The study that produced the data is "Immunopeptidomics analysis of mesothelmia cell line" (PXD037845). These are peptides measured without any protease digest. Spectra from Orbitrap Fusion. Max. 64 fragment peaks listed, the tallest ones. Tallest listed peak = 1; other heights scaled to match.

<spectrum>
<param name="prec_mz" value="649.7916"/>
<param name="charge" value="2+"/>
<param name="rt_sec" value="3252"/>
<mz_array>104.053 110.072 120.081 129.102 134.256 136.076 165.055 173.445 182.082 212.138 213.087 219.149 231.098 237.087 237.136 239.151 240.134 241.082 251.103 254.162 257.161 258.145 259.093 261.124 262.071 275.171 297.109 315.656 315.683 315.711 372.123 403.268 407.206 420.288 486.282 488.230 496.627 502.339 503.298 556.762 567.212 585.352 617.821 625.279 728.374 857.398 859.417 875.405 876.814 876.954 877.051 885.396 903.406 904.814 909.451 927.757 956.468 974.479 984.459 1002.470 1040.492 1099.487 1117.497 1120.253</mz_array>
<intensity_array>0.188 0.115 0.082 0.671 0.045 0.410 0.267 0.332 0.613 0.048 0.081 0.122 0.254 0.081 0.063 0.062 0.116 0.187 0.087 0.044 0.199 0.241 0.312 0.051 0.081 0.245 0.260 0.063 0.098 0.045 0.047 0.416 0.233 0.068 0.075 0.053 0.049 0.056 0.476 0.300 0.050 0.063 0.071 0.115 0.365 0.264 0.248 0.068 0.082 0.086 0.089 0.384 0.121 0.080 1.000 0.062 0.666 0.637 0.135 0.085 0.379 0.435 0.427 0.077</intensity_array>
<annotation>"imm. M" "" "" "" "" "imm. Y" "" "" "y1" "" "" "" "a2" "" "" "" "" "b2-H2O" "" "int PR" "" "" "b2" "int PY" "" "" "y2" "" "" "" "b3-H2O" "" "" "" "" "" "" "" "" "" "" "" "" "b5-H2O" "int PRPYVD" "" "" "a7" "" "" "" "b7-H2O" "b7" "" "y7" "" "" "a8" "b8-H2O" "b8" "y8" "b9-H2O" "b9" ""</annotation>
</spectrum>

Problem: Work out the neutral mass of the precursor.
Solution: It is 1297.569 Da, since (m/z − 1.00728) × 2 gives that value.

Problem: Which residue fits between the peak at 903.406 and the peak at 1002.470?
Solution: Peak-to-peak difference 99.064; matches valine (V), residue mass 99.068.

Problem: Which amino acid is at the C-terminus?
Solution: Tyrosine (Y)

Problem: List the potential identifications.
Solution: EEMPRPYVDY
Probability correct: 99%
Next best: none found

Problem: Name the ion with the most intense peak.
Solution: The peak at m/z 909.451 comes from y7, that is, the last 7 residues (PRPYVDY), charge 1+.

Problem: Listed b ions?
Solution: b2, b7, b8 and b9.

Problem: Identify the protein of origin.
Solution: Serine/threonine-protein kinase LATS2 (LATS2, Q9NRM7), residues 205 to 214.